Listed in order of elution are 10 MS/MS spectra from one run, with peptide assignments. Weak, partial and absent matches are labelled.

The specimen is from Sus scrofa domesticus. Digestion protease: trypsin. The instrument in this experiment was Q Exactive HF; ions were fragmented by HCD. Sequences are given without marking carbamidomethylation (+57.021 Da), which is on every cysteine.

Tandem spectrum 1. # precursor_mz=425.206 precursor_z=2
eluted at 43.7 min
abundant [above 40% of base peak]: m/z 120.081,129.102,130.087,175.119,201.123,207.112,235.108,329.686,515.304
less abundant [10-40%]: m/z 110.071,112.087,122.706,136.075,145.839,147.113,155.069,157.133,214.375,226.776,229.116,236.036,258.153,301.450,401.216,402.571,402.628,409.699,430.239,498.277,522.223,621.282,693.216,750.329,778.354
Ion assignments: 129.10 (y1-H2O) | 130.09 (y1-NH3) | 147.11 (y1) | 201.12 (a2) | 229.12 (b2) | 522.22 (y4) | 621.28 (y5) | 750.33 (y6)
Putative peptide: VEVDMEK - 0.85 / anything else - 0.15
Observed mass: 848.397 Da
Order not shown by the fragments: D4-E6

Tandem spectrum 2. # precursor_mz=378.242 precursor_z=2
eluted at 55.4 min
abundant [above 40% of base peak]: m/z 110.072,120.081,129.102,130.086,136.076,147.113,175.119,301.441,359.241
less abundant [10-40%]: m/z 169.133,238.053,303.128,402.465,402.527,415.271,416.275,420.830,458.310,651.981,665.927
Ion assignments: nothing assigned
Putative peptide: unassigned
Observed mass: 754.469 Da

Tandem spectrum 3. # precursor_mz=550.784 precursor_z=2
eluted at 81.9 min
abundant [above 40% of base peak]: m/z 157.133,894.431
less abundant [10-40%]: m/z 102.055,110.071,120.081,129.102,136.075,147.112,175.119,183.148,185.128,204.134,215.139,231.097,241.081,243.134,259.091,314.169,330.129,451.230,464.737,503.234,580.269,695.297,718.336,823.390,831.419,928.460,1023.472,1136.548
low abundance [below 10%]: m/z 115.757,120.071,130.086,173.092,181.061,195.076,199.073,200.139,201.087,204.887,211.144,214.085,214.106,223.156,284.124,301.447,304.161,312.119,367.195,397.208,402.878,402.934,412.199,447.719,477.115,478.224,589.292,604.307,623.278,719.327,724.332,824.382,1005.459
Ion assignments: 102.06 (E immonium) | 173.09 (b2) | 175.12 (y1) | 464.74 (y8^2+) | 589.29 (y5) | 718.34 (y6) | 831.42 (y7) | 928.46 (y8)
Putative peptide: ATPLEDLEGR - 0.80 / anything else - 0.20
Observed mass: 1099.553 Da

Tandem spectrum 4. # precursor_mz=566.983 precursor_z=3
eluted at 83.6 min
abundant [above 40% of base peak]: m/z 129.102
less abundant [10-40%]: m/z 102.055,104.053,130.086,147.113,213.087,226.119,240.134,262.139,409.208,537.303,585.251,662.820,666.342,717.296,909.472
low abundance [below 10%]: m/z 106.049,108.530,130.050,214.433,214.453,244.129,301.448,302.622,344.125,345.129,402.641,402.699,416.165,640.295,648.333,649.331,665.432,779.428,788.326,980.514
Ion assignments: nothing assigned
Putative peptide: unknown
Observed mass: 1697.927 Da

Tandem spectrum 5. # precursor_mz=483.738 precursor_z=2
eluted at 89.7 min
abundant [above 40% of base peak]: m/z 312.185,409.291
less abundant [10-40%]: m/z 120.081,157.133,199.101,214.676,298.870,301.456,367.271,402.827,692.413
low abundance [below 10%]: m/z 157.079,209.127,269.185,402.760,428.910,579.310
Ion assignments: 120.08 (F immonium) | 579.31 (y5)
Putative peptide: NCIGDFLK - 0.50 / anything else - 0.50
Observed mass: 965.461 Da

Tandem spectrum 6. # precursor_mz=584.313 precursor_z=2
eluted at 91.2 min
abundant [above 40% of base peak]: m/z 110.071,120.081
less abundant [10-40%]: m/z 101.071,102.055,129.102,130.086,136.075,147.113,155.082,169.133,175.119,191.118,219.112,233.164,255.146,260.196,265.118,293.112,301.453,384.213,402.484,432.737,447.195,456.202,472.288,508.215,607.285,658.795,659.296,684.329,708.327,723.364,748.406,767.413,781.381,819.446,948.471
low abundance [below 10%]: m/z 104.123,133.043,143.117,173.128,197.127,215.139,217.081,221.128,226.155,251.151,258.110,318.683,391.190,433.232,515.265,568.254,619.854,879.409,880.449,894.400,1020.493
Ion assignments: 101.07 (Q immonium) | 120.08 (F immonium) | 129.10 (y1-H2O) | 130.09 (y1-NH3) | 133.04 (C(cam) immonium) | 147.11 (y1) | 260.20 (y2) | 384.21 (y6^2+) | 748.41 (b7) | 767.41 (y6)
Putative peptide: KQSGLFSCLK - 0.55 / anything else - 0.45
Observed mass: 1166.611 Da

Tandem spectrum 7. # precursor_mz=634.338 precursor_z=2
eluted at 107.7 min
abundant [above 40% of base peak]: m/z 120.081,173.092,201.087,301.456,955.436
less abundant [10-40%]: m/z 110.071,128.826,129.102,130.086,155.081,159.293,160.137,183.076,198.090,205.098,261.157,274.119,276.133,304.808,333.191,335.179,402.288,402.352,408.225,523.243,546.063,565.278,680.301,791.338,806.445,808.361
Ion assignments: 120.08 (F immonium) | 129.10 (y1-H2O) | 130.09 (y1-NH3) | 205.10 (b2) | 261.16 (y2) | 274.12 (b3-H2O) | 408.23 (y3) | 806.45 (y7)
Putative peptide: FGSAVAVLDFNK - 0.90
Observed mass: 1266.661 Da
Order not shown by the fragments: F1-G2, S3-V5, A6-D9, N11-K12

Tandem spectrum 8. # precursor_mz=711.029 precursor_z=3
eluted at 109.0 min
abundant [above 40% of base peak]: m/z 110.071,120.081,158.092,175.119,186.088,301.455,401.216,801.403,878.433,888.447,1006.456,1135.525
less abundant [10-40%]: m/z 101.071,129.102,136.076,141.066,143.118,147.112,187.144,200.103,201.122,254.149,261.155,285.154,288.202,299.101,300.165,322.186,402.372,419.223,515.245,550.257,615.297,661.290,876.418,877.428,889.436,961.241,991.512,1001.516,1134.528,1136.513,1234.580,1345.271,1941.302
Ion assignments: 101.07 (Q immonium) | 129.10 (y1-H2O) | 143.12 (a2) | 147.11 (y1) | 254.15 (b3-H2O) | 261.16 (y2) | 401.22 (y4-H2O) | 419.22 (y4) | 515.25 (b5) | 550.26 (y5) | 661.29 (y6-NH3) | 878.43 (y8) | 991.51 (y9)
Putative peptide: LGTDQPLDQATISLQMGTNK - 0.90
Observed mass: 2130.065 Da
Order not shown by the fragments: L1-Q5, P6-T11, S13-Q15, G17-T18

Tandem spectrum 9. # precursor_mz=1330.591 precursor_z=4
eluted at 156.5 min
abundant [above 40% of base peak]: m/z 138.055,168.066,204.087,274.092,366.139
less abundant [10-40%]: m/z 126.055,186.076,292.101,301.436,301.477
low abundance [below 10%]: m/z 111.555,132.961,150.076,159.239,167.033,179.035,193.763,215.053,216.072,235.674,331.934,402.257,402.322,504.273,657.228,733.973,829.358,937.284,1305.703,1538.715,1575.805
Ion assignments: nothing assigned
Putative peptide: none found
Observed mass: 5318.335 Da

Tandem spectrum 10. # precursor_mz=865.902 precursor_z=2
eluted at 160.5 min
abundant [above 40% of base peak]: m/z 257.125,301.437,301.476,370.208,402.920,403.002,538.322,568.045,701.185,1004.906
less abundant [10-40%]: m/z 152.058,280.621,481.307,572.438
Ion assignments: nothing assigned
Putative peptide: no peptide assigned
Observed mass: 1729.789 Da